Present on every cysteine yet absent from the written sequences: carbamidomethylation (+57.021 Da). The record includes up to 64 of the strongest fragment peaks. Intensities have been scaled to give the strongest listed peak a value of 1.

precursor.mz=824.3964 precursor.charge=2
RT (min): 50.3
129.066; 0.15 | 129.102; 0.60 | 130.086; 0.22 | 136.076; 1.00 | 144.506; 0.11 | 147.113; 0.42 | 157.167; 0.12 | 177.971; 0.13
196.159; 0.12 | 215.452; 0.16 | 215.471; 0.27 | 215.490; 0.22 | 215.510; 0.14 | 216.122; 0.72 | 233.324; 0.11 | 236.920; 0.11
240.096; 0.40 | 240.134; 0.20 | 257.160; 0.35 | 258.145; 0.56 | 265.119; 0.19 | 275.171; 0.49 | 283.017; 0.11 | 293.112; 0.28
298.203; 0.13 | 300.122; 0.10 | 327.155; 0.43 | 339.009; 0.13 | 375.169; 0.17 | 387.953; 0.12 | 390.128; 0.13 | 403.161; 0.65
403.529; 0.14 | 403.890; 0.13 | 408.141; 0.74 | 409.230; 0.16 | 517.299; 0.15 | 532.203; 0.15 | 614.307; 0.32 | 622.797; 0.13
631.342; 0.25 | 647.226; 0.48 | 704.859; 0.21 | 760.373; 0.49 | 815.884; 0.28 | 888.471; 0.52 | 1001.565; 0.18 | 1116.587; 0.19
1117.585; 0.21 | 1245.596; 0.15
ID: (-17.03)-QQYEDIKENLEQK
Assignment confidence: 99%
Modified residues: cyclisation to pyroglutamate on the N-terminus | Molecular formula: C71H110N18O27 | Monoisotopic mass: 1646.7788 Da | Precursor mass error: -0.3 ppm | Explained intensity: 70% | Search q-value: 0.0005 | Protein: Synaptonemal complex protein ZIP1 (ZIP1, P31111) | Taxon: Saccharomyces cerevisiae | Precursor neutral mass: 1646.778 Da | Order not shown by the fragments: Q1-Q2
Peak assignments:
* 147.113 = y1 +K
* 275.171 = y2 +Q
* 517.299 = y4 +LE
* 631.342 = y5 +N
* 760.373 = y6 +E
* 888.471 = y7 +K
* 1001.565 = y8 +I
* 1116.587 = y9 +D
* 704.859 = y11^2 +YE
* 240.096 = b2 +(-17.03)-QQ
* 403.161 = b3 +Y
* 532.203 = b4 +E
* 647.226 = b5 +D
* 622.797 = b10^2
* 129.102 = y1-H2O
* 130.086 = y1-NH3
* 257.160 = y2-H2O
* 258.145 = y2-NH3
* 614.307 = y5-NH3
* 375.169 = a3
* 815.884 = p-NH3^2
* 265.119 = internal-YE-CO
* 293.112 = internal-YE
* 390.128 = internal-YED-H2O
* 408.141 = internal-YED
* 136.076 = imm. Y
* 1117.585 = y9 M+1

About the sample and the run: The specimen is from Saccharomyces cerevisiae. Experimental condition: strain: VBD2070; material: meiotic cells; genotype: ndt80 deletion, Exo1-TAP, inducible CDC5; treatment: CDC5 induction; time: 8 h 15 min in meiosis (1 h 15 min after CDC5 induction); medium: sporulation medium; extract: Exo1-TAP pull-down, excised gel band. Protease: trypsin. Instrument: Q Exactive HF-X, HCD.